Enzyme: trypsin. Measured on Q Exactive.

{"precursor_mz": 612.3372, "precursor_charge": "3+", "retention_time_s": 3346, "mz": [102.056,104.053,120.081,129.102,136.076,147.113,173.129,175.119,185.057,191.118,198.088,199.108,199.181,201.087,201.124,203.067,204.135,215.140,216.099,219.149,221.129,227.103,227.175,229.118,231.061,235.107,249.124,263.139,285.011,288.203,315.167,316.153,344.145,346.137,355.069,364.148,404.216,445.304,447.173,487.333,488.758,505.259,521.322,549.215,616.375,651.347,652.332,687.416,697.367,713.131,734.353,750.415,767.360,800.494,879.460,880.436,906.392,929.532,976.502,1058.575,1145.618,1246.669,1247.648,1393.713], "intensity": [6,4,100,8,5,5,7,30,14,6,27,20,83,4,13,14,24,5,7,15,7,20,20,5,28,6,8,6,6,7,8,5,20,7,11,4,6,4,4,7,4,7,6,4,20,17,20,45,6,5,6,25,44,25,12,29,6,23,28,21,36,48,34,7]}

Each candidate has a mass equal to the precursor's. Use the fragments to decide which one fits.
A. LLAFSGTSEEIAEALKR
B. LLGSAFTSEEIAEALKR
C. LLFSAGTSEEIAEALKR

Candidate B, LLGSAFTSEEIAEALKR.

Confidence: near certain
Matched peaks: 102.056 = E immonium, 120.081 = F immonium, 175.119 = y1, 198.088 = int. GSA-H2O, 199.181 = a2, 201.087 = int. AE, 216.099 = int. GSA, 221.129 = int. FT-CO, 227.175 = b2, 249.124 = int. FT, 447.173 = int. TSEE, 487.333 = y4, 616.375 = y5, 687.416 = y6, 697.367 = y12 2+, 800.494 = y7, 929.532 = y8, 1058.575 = y9, 1145.618 = y10, 1246.669 = y11, 1393.713 = y12
Probably mixed in: DDLLDFTAEGK, charge 2, m/z 612.30; its peaks: 147.113 = y1, 204.135 = y2, 231.061 = b2, 344.145 = b3, 505.259 = y5, 652.332 = y6, 880.436 = y8